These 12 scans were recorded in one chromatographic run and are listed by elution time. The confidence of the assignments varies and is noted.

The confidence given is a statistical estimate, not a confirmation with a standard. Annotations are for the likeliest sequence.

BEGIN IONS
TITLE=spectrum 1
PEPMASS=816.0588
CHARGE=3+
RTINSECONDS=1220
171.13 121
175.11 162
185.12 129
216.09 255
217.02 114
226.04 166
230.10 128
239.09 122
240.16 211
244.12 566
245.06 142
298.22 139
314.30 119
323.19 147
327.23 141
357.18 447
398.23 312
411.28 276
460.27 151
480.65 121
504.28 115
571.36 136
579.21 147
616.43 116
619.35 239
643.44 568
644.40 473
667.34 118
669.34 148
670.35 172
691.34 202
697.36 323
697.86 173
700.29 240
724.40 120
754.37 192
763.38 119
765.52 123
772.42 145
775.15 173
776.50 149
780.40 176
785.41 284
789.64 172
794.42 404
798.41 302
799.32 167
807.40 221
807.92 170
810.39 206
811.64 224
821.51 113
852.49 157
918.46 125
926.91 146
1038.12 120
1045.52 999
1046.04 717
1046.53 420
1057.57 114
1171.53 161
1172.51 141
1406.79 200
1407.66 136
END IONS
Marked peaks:
1045.52 y18++
244.12 b2
357.18 b3
697.36 y18+++
216.09 a2
619.35 y5
810.39 prec-H2O+++
1406.79 y12
670.35 b6
226.04 b2-H2O
504.28 y4-H2O
Peptide candidates:
#1 NEIPDTEQLGPVNEKYPTC[Carbamidomethyl]NK (confidence 0.90)

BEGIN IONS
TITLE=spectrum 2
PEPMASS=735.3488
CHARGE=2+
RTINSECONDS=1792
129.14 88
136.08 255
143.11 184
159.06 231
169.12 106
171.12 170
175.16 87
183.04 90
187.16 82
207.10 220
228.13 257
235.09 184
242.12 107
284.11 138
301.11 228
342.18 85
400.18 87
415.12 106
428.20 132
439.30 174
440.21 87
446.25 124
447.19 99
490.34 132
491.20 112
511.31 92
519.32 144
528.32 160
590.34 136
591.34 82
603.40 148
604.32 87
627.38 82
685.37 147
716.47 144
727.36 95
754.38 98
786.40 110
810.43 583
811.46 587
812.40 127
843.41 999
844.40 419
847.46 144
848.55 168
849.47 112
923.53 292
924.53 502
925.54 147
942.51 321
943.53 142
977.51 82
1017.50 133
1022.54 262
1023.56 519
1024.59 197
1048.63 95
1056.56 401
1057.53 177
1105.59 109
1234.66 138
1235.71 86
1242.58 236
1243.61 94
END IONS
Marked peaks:
843.41 y7
924.53 y8-H2O
844.40 y7 isotope
1056.56 y9
942.51 y8
228.13 b2
136.08 immonium Y
1242.58 y10
159.06 immonium W
1057.53 y9 isotope
439.30 y3
528.32 b4
925.54 y8-H2O isotope
685.37 y5
943.53 y8 isotope
786.40 y6
1243.61 y10 isotope
511.31 b4-NH3
175.16 y1
627.38 b5
Peptide candidates:
#1 INWNVGTMDYTR (confidence 0.99)

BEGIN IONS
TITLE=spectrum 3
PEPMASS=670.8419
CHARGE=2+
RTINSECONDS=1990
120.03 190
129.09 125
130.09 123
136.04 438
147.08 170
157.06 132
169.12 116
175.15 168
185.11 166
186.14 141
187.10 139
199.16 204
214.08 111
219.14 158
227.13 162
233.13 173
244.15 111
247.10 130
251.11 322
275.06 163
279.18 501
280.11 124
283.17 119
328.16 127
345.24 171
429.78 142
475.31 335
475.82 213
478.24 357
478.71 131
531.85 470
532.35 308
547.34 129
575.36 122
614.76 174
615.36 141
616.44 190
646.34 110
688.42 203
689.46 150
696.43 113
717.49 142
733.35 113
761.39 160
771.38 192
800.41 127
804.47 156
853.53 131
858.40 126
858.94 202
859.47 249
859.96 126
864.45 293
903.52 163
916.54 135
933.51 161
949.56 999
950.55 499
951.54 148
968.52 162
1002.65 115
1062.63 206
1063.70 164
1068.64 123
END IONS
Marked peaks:
949.56 y8
279.18 b2
950.55 y8 isotope
531.85 y9++
475.31 y8++
251.11 a2
1062.63 y9
345.24 y6++
147.08 y1
1063.70 y9 isotope
853.53 b7
129.09 y1-H2O
575.36 y5
244.15 y2-H2O
Peptide candidates:
#1 YDLPYNSLLDK (confidence 0.99)

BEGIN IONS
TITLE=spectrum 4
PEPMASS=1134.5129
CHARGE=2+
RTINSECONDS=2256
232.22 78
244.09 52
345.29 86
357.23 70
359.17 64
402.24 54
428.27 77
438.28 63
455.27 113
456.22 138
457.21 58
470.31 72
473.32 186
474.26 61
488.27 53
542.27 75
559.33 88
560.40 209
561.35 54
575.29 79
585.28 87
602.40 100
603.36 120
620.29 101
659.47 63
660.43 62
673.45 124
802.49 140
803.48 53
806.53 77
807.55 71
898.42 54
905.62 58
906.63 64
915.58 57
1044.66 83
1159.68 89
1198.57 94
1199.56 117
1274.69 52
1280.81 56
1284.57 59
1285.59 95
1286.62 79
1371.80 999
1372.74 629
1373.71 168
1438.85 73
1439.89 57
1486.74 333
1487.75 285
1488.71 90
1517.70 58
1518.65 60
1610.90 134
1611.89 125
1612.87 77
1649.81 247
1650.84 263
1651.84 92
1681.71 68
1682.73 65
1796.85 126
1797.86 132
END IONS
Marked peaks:
1486.74 a13
603.36 y10-H2O++
1159.68 b10
428.27 b4
359.17 y3-H2O
898.42 b8
Peptide candidates:
#1 GELKEEDPM[Oxidation]NIEIDDFETK (confidence 0.60)
#2 something else (confidence 0.40)

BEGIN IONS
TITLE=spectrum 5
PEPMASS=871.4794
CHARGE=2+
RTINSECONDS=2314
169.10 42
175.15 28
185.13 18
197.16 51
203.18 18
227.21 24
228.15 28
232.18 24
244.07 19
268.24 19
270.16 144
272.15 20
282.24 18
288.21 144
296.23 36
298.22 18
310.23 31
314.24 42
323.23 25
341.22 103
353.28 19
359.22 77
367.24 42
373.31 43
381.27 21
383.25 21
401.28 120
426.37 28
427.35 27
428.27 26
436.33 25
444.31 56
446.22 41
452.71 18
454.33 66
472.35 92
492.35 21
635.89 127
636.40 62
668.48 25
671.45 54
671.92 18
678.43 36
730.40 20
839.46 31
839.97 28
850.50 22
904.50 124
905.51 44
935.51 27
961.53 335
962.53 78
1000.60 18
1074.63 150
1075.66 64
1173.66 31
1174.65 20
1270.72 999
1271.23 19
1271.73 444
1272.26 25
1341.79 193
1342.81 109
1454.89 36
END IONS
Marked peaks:
1270.72 y12
961.53 y9
1341.79 y13
1074.63 y10
270.16 b3-H2O
288.21 b3
635.89 y12++
904.50 y8
401.28 b4
1342.81 y13 isotope
472.35 b5
962.53 y9 isotope
454.33 b5-H2O
1075.66 y10 isotope
444.31 a5
671.45 y13++
905.51 y8 isotope
373.31 a4
1454.89 y14
678.43 y6
1173.66 y11
935.51 b10
668.48 b7
232.18 y2
383.25 b4-H2O
492.35 y4
1174.65 y11 isotope
Peptide candidates:
#1 SSIIAPVIGPEGEFIGR (confidence 0.99)

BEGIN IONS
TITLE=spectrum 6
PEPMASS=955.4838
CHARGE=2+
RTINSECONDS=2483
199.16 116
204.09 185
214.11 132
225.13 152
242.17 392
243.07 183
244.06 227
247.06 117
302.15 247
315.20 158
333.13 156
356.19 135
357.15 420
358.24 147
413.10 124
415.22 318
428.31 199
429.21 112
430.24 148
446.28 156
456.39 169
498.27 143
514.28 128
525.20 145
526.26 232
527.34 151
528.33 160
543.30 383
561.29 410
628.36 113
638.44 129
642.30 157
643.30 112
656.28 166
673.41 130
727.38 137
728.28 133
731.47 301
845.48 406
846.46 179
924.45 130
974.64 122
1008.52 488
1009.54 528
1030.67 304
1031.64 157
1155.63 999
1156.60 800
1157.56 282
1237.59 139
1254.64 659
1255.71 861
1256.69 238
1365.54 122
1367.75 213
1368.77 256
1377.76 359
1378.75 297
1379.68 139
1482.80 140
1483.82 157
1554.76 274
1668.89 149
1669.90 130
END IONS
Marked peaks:
1155.63 y10
1156.60 y10 isotope
1254.64 y11
1008.52 y9
357.15 b3
561.29 y5
845.48 y8
242.17 b2
543.30 b5
731.47 y7
526.26 b5-NH3
1367.75 y12
428.31 b4 or y4-H2O
204.09 y2
846.46 y8 isotope
656.28 b6
315.20 y3-H2O
1483.82 y13 isotope
446.28 y4
333.13 y3
225.13 b2-NH3
1668.89 y15
358.24 b3 isotope
525.20 b5-H2O
1482.80 y13
1237.59 y11-NH3
727.38 a7
214.11 a2
1669.90 y15 isotope
638.44 b6-H2O
628.36 a6
Peptide candidates:
#1 LQDADIVFYNGLDLEGK (confidence 0.99)

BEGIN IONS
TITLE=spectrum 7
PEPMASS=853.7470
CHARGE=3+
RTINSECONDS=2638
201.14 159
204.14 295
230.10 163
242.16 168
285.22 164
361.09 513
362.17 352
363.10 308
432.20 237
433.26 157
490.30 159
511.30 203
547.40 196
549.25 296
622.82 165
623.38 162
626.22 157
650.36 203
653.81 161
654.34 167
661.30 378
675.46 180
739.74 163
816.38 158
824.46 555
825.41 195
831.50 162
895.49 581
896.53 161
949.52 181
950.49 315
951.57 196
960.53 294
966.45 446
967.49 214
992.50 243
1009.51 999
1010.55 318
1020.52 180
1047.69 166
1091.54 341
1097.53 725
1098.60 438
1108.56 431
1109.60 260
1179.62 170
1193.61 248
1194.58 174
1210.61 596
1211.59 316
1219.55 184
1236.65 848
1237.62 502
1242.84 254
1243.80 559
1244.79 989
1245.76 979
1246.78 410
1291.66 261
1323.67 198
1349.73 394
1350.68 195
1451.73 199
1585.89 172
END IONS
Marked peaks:
1009.51 y9
1236.65 y12
1097.53 b10
1210.61 b11
895.49 y8
824.46 y7
1237.62 y12 isotope
966.45 b9
1098.60 b10 isotope
1108.56 y10
1349.73 y13
661.30 y6
1091.54 y10-NH3
1010.55 y9 isotope
1211.59 b11 isotope
549.25 b10++
204.14 y2
1109.60 y10 isotope
1242.84 y23-H2O++
1193.61 b11-NH3
992.50 y9-NH3
432.20 y4
967.49 b9 isotope
650.36 b6
1451.73 b14
1323.67 b12
547.40 y5
1350.68 y13 isotope
825.41 y7 isotope
675.46 y13++
1194.58 b11-NH3 isotope
1179.62 y11
285.22 y3-H2O
653.81 b12-NH3++ or b12-H2O++
896.53 y8 isotope
Peptide candidates:
#1 GHLDNLSDNMLLGAVNAYNDEVGK (confidence 0.99)

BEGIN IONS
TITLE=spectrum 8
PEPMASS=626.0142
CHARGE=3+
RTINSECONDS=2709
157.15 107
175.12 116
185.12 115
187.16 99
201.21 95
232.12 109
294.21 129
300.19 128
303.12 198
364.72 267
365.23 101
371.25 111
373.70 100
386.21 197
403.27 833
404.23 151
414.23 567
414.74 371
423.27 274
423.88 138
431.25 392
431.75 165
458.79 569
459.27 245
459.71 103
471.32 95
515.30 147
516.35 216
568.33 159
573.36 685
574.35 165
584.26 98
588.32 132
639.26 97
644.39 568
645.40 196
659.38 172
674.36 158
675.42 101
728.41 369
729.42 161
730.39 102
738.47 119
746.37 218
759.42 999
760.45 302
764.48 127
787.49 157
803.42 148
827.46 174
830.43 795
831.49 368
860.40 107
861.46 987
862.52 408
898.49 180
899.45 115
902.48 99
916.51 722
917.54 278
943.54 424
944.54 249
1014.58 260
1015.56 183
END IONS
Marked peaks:
861.46 y7
916.51 b8
458.79 b8++
862.52 y7 isotope
431.25 y7++
917.54 b8 isotope
423.27 y3
746.37 y6-H2O
674.36 b6
787.49 b7
294.21 y2
764.48 y6
Peptide candidates:
#1 IKDFLGIEVPNNIEFK (confidence 0.99)

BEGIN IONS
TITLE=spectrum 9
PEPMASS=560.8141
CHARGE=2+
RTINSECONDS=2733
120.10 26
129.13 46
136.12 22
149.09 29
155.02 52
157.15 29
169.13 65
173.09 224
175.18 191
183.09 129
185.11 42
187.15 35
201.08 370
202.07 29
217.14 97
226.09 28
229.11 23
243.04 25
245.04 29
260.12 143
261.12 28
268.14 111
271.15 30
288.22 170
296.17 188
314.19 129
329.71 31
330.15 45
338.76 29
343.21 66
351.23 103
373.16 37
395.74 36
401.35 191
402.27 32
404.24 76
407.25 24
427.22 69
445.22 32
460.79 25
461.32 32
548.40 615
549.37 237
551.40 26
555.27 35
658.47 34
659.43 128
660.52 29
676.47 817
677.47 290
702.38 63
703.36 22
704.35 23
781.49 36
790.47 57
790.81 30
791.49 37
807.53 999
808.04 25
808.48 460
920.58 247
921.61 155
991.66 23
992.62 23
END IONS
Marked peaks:
807.53 y6
676.47 y5
548.40 y4
201.08 b2
677.47 y5 isotope
920.58 y7
549.37 y4 isotope
173.09 a2
401.35 y3
175.18 y1
296.17 b3-H2O
288.22 y2
921.61 y7 isotope
183.09 b2-H2O
314.19 b3
659.43 y5-NH3
404.24 y6++
427.22 b4-H2O
702.38 b6-H2O
790.47 y6-NH3
555.27 b5-H2O
658.47 y5-H2O
402.27 y3 isotope
445.22 b4
271.15 y2-NH3
157.15 y1-H2O
338.76 y5++
660.52 y5-NH3 isotope
120.10 immonium F
460.79 y7++
991.66 y8
Peptide candidates:
#1 EAIMQFLLR (confidence 0.99)

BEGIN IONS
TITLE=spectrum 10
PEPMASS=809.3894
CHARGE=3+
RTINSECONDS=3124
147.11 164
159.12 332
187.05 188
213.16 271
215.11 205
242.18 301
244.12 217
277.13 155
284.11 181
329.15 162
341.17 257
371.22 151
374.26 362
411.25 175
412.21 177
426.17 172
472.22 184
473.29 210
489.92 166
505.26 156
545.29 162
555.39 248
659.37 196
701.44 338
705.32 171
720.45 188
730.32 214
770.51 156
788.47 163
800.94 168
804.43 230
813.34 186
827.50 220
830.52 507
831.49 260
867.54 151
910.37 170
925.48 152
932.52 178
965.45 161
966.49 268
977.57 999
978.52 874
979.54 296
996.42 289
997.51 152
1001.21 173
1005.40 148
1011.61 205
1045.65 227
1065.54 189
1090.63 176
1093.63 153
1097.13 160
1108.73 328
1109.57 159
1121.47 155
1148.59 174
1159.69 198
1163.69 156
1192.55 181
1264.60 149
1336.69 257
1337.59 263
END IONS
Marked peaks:
977.57 y8
830.52 y7
374.26 y3
701.44 y6
242.18 y2-H2O
996.42 b9
1337.59 b13 isotope
831.49 y7 isotope
1336.69 b13
473.29 y4
1090.63 y9
147.11 y1
925.48 b8
997.51 b9 isotope
Peptide candidates:
#1 SFGEM[Oxidation]DEIAPDAGIFELDVNIK (confidence 0.90)

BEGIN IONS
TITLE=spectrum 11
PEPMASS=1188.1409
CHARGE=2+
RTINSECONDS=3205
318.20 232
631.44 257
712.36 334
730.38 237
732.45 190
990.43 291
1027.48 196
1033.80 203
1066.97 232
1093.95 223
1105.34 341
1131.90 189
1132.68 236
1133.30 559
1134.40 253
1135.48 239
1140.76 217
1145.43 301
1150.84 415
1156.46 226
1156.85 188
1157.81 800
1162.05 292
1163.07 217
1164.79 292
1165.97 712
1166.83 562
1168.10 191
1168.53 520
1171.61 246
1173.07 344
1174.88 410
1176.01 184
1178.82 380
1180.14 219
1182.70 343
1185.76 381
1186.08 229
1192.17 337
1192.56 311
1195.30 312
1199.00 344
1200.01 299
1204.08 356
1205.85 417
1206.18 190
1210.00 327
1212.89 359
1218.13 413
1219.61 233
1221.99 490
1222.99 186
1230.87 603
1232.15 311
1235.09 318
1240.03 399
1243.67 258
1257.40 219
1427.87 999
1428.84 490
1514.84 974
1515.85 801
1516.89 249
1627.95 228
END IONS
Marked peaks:
1427.87 y14
1514.84 y15
1515.85 y15 isotope
1428.84 y14 isotope
1178.82 prec-H2O++
631.44 y6
730.38 b7-H2O
318.20 b3
1627.95 y16
1140.76 y11-H2O
1027.48 b10-H2O or y10-H2O
732.45 y7
Peptide candidates:
#1 AVFVETTISPATIEALTAAVQDK (confidence 0.90)

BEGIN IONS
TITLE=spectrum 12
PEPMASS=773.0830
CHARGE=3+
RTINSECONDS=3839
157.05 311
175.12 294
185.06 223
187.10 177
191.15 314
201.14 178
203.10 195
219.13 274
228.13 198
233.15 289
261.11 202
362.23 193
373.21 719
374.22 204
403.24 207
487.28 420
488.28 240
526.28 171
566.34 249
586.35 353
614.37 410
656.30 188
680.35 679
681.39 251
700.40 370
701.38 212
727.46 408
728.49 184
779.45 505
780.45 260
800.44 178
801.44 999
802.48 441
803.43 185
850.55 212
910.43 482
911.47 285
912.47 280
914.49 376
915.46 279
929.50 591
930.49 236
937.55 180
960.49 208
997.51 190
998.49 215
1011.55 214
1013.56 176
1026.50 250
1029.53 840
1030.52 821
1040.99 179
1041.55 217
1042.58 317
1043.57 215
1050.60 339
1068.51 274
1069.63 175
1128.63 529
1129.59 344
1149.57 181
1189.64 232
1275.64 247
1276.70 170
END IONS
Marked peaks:
801.44 y7
1029.53 y9
373.21 y3
929.50 b9
1128.63 y10
802.48 y7 isotope
487.28 y4
614.37 b6
727.46 b7
914.49 y8
700.40 y6
586.35 y5
1129.59 y10 isotope
1042.58 b10
175.12 a2
915.46 y8 isotope
1275.64 y11
930.49 b9 isotope
1189.64 b11
185.06 b2-H2O
1043.57 b10 isotope
1011.55 y9-H2O
701.38 y6 isotope
374.22 y3 isotope
203.10 b2
728.49 b7 isotope
800.44 b15-H2O++
187.10 y3++
1276.70 y11 isotope
Peptide candidates:
#1 TTAINLLSDIFVDITNVNPEK (confidence 0.99)

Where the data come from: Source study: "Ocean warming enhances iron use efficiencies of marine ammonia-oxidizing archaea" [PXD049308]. Taxon: Nitrosopumilus maritimus SCM1. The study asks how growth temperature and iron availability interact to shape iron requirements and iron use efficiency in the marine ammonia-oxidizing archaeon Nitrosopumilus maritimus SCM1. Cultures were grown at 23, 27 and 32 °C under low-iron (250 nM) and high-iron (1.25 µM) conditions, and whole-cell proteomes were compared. Conditions of this sample: strain: SCM1; material: whole cells; medium: trace metal clean medium with 1 mM ammonia. Protease: trypsin. Acquired on Orbitrap Fusion. Fragment m/z values are accurate only to about 0.5.